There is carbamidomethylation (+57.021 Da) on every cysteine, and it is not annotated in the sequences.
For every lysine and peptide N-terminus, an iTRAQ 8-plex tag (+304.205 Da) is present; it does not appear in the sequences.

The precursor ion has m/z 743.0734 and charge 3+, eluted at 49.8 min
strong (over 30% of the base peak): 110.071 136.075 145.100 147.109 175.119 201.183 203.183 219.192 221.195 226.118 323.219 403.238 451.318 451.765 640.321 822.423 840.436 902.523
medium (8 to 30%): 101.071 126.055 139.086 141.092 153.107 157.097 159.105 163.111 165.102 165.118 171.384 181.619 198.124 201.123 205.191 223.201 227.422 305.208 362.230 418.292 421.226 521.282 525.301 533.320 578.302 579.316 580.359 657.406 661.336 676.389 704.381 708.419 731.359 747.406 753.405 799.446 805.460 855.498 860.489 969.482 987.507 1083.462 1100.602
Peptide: GYDLSFLPQPPQEK, 0.99
Calculated monoisotopic mass: 2226.2146 Da
Intensity explained: 34%
Cleavages seen: 12 of 13
Specificity: one end was not made by the enzyme
Annotation: 101.071 is immonium Q, 136.075 is immonium Y, 362.230 is b1, 403.238 is y4(2+), 451.318 is y1, 451.765 is y5(2+), 525.301 is b2, 580.359 is y2, 640.321 is b3, 708.419 is y3, 753.405 is b4, 805.460 is y4, 822.423 is b5-H2O, 840.436 is b5, 902.523 is y5, 969.482 is b6-H2O, 987.507 is b6, 1100.602 is b7

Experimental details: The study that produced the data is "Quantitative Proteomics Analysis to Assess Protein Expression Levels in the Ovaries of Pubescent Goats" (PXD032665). This sample is of Capra hircus origin. Sample conditions: strain: Anhui white goat; material: ovary; itraq mix: prepubertal and pubertal ovaries. The protease used was trypsin. What were the spectra measured on? Q Exactive HF.